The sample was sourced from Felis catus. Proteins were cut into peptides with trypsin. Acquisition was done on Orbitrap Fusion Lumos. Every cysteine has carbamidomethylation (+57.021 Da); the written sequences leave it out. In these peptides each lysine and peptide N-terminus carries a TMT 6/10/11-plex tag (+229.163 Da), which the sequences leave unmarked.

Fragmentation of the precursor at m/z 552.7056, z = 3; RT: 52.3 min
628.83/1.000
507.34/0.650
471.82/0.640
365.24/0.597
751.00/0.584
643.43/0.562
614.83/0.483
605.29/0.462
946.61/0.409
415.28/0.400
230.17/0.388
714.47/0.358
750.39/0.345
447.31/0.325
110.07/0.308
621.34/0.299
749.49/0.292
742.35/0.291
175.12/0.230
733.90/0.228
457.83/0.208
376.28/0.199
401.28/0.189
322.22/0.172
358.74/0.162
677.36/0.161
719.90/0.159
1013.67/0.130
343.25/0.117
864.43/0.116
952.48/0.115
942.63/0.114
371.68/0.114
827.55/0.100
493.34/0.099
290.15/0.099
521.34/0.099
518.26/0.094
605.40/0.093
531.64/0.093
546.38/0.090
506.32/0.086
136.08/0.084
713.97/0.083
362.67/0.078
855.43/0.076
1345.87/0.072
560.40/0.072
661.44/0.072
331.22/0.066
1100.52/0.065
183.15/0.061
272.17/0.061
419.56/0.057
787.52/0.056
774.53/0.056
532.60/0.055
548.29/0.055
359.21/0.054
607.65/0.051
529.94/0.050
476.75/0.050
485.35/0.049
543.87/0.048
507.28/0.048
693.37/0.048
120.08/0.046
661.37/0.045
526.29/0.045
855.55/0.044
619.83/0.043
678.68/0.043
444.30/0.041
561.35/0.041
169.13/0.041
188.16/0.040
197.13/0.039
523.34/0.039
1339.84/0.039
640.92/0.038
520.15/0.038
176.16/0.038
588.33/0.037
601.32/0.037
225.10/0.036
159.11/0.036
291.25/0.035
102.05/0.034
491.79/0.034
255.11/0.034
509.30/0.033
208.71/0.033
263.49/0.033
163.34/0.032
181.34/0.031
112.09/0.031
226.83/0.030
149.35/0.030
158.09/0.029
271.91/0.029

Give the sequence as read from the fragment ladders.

Since the precursor at m/z 552.7056 has charge 3+, its neutral mass is 1655.095 Da.

Starting from water plus a proton (19.018), the y series reads from the C-terminus:
y1 376.28: +357.26 = K(+229.16)
y2 447.31: +71.03 = A
y3 546.38: +99.07 = V
y4 643.43: +97.05 = P
y5 714.47: +71.04 = A
y6 827.55: +113.08 = L/I
The whole peptide (MH+) lies 828.55 above the last y ion, matching a gap, not read here

b series, N-terminal end first, starting from the mass of a proton (1.007):
b1 359.21: +358.20 = E with the terminal +229.16
b ion 942.63: +583.42 = a gap, not read here
b ion 1013.67: +71.04 = A

b 359.21 plus y 827.55 differs from the neutral mass plus two protons by 470.35 = a gap consistent with K(+229.16) + L/I

Sequence with mass gaps: E[470.35]LAPVAK. Any L could be I.

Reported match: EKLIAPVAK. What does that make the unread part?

K(+229.16)L weighs 470.342, for the gap of 470.35.
The whole peptide comes to 1655.095 Da, against 1655.095 measured.

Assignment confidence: confident, 99%
Interpreted peaks:
507.34 → b5(2+)
471.82 → b4(2+)
643.43 → y4
415.28 → b3(2+)
230.17 → intact tag
714.47 → y5
447.31 → y2
376.28 → y1
322.22 → y4(2+)
358.74 → b2(2+)
1013.67 → b5
942.63 → b4
827.55 → y6
605.40 → b7(2+)
546.38 → y3
331.22 → a1
359.21 → b1
640.92 → b8(2+)
102.05 → imm. E